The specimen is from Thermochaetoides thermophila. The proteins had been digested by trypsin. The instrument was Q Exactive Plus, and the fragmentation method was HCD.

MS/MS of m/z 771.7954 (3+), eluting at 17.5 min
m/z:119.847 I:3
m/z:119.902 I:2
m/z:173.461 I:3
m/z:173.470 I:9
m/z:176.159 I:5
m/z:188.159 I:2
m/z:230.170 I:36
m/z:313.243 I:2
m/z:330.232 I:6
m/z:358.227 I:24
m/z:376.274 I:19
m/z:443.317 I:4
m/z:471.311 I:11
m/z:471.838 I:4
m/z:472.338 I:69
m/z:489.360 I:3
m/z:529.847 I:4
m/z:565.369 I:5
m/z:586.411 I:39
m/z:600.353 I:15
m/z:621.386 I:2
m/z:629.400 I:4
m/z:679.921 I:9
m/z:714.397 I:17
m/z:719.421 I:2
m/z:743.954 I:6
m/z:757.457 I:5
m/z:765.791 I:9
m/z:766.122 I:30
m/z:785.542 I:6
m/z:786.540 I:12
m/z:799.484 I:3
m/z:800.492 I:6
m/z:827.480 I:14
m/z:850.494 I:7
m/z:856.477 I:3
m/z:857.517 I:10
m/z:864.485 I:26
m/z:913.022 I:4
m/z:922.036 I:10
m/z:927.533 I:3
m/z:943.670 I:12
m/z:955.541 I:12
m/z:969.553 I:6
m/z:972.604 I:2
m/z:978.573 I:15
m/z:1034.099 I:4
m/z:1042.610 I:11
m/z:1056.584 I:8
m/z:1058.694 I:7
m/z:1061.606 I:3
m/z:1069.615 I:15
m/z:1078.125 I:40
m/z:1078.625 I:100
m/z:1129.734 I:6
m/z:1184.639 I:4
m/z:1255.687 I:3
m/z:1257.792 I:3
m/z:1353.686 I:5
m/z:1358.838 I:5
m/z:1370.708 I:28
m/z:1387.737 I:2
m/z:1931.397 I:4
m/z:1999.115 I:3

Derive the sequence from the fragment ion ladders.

A neutral mass of 2312.364 Da follows from the precursor at m/z 771.7954 with charge 3+.

In the y series, reading runs from the C-terminus and begins at water plus a proton (19.018):
y1 376.274: +357.256 = K(+229.16)
y2 489.360: +113.086 = L/I
y3 586.411: +97.051 = P
y4 943.670: +357.259 = K(+229.16)
y5 1058.694: +115.024 = D
y6 1129.734: +71.040 = A
y7 1257.792: +128.058 = Q
y8 1358.838: +101.046 = T
Delta mass, final y ion to intact peptide (MH+): 954.53 = a stretch of undetermined residues

b series read N-terminus first; origin at a proton (1.007):
b1 358.227: +357.220 = Q with the terminal +229.16
b2 471.311: +113.084 = L/I
b3 600.353: +129.042 = E
b4 714.397: +114.044 = N
b5 827.480: +113.083 = L/I
b6 955.541: +128.061 = Q
b7 1056.584: +101.043 = T
b8 1184.639: +128.055 = Q
b9 1255.687: +71.048 = A
b10 1370.708: +115.021 = D

The peptide matched here is (tmt)-QIENLQTQADK(tmt)PIK(tmt); its mass is calculated as 2312.367 Da. The masses do not tell L from I, so that choice is not read from the ladders.

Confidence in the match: firm, 99%
Fragment matches: 230.170 whole tag | 330.232 a1 | 358.227 b1 | 376.274 y1 | 443.317 a2 | 471.311 b2 | 472.338 y4^2+ | 489.360 y2 | 529.847 y5^2+ | 565.369 y6^2+ | 586.411 y3 | 600.353 b3 | 629.400 y7^2+ | 679.921 y8^2+ | 714.397 b4 | 743.954 y9^2+ | 765.791 prec-H2O^3+ | 766.122 prec-NH3^3+ | 799.484 a5 | 800.492 y10^2+ | 827.480 b5 | 857.517 y11^2+ | 864.485 b11^2+ | 922.036 y12^2+ | 943.670 y4 | 955.541 b6 | 969.553 b13^2+ | 978.573 y13^2+ | 1056.584 b7 | 1058.694 y5 | 1129.734 y6 | 1184.639 b8 | 1255.687 b9 | 1257.792 y7 | 1353.686 b10-NH3 | 1358.838 y8 | 1370.708 b10